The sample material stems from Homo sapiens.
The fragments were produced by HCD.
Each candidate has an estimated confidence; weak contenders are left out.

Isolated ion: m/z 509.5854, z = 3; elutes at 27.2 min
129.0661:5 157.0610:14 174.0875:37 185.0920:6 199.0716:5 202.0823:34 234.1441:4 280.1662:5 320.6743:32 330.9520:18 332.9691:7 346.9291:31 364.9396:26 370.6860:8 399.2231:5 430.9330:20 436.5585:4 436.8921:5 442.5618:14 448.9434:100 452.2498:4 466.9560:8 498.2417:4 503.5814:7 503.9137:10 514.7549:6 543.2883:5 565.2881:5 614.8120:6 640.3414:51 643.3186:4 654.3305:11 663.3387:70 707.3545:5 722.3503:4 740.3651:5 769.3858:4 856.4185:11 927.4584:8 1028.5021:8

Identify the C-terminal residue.
K = lysine.

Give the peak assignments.
234.14: y2, 543.29: y5, 640.34: y6, 320.67: y6++, 769.39: y7, 856.42: y8, 927.46: y9, 1028.50: y10, 514.75: y10++, 614.81: y12++, 663.34: y13++, 442.56: y13+++, 202.08: b2, 654.33: y13-H2O++, 740.37: b8-H2O, 174.09: a2, 503.58: parent-H2O+++, 503.91: parent-NH3+++, 185.09: internal SP, 399.22: internal PSLT

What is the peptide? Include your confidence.
NSPSLTASEPTAHSK, 0.99